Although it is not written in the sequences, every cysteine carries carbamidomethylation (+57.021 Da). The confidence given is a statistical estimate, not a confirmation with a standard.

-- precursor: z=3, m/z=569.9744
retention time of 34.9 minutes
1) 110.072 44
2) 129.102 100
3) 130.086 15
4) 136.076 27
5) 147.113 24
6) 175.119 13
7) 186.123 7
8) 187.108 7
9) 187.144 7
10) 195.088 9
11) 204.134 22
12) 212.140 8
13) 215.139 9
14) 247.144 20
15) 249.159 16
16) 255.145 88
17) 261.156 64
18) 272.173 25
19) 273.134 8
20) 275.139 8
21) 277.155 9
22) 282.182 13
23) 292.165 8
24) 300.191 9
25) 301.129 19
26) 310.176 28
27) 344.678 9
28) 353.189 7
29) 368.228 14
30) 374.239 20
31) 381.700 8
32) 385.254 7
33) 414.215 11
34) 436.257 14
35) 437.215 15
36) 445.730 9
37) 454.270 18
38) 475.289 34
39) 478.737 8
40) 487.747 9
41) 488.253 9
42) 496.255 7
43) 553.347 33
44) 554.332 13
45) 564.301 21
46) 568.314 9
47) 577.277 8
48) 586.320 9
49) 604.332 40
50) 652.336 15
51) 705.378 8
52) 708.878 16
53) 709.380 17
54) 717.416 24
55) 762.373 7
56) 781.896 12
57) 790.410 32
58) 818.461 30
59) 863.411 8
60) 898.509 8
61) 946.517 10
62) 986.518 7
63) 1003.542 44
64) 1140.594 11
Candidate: KYLYHGQTLETLGGK [99%]
Theoretical neutral mass: 1706.8992 Da
Bonds covered: 14 of 14
From protein: Transforming growth factor-beta-induced protein ig-h3 (TGFBI, Q15582)
Residues whose order the peaks leave open: none
Explained peaks:
129.102: y1-H2O
261.156: y3
1003.542: y10
110.072: immonium H
604.332: y6
475.289: y5
790.410: y14++
818.461: y8
136.076: immonium Y
147.113: y1
717.416: y7
204.134: y2
564.301: precursor-NH3+++
374.239: y4
301.129: int(YH)
709.380: y13++ isotope
708.878: y13++
249.159: int(YL-CO)
652.336: y12++
437.215: b7-NH3++
130.086: y1-NH3
781.896: y14-NH3++
414.215: int(LYH)
1140.594: y11
946.517: y9
277.155: int(YL)
215.139: int(TL)
344.678: b5-NH3++
568.314: b4
586.320: y6-H2O
488.253: b8-NH3++ isotope
487.747: b8-NH3++
445.730: b7++
195.088: int(HG)
275.139: b2-NH3
705.378: b5
292.165: b2
273.134: int(YH-CO)
381.700: b6++
577.277: int(YLYH)
186.123: y2-H2O
187.144: int(TL-CO)
353.189: b5++
986.518: y10-NH3
496.255: b8++
187.108: y2-NH3

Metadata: Species: Homo sapiens. Ions fragmented via HCD.